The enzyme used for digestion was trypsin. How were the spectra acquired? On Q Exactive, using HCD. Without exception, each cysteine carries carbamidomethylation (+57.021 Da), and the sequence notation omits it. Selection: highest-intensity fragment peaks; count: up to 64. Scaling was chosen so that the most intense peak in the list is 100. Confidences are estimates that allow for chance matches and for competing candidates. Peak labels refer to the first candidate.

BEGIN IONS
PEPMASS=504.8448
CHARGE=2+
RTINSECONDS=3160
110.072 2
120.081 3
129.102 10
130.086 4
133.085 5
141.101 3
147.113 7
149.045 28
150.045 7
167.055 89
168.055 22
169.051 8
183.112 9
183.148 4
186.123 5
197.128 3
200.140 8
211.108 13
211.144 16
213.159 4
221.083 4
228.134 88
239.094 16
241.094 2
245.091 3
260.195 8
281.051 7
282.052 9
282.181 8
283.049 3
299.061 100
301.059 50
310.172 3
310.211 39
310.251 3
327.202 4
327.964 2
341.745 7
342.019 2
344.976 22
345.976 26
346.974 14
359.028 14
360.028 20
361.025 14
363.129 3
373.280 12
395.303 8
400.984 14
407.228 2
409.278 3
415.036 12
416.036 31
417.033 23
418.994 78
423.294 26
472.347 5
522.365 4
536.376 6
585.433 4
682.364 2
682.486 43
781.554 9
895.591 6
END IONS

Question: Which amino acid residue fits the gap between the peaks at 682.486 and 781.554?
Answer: The spacing of 99.068 matches valine (V), whose residue mass is 99.068.

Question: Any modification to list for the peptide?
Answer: No, there is none to report.

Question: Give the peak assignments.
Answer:
147.113,y1
260.195,y2
373.280,y3
472.347,y4
585.433,y5
682.486,y6
341.745,y6++
781.554,y7
895.591,y8
228.134,b2
327.202,b3
129.102,y1-H2O
130.086,y1-NH3
211.108,b2-NH3
310.172,b3-NH3
407.228,b4-NH3
200.140,a2
310.211,int. VPL
409.278,int. VPLV
423.294,int. PLVI
536.376,int. PLVII

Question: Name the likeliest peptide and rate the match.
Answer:
1. INVPLVIIK [99%]

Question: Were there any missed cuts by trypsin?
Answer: Missed cleavages: none.

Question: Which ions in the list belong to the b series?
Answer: b2 and b3.

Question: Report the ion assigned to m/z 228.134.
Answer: m/z 228.134 is due to b2, that is, the first 2 residues (IN), charge 1+.